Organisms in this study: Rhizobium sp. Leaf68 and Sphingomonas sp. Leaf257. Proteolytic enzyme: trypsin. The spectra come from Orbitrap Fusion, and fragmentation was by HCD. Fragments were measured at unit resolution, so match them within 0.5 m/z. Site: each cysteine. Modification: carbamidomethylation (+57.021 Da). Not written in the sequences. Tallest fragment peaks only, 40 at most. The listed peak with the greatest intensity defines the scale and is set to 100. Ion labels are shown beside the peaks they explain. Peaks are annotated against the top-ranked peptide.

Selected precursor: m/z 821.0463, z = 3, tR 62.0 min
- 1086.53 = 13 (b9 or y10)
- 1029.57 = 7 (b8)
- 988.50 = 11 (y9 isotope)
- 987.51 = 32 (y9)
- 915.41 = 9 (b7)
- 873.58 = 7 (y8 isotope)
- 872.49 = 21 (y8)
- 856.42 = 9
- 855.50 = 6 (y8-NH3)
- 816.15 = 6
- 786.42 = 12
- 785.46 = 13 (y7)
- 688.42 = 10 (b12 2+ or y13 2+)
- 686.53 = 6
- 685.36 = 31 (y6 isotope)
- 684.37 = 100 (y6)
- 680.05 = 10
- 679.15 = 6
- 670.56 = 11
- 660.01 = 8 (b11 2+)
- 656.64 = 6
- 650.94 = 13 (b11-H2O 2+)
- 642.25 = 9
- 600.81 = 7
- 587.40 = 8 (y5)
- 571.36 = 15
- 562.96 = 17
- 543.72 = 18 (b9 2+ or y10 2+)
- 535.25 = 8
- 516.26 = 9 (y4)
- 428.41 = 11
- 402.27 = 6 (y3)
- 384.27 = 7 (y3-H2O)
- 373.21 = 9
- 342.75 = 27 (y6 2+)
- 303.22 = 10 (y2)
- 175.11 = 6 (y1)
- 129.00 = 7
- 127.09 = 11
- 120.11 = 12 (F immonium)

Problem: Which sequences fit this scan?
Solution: FGFRYDENGMTGVDSTPANVQR (99%)

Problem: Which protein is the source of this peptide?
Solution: Aldo/keto reductase (N4G62_16395, A0ABU5LUJ3, Sphingomonas sanguinis), residues 85 to 106 (other genes whose proteins hold it: 2).

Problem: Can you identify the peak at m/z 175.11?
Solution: The peak at m/z 175.11 is y1: the last residue (R), charge 1+.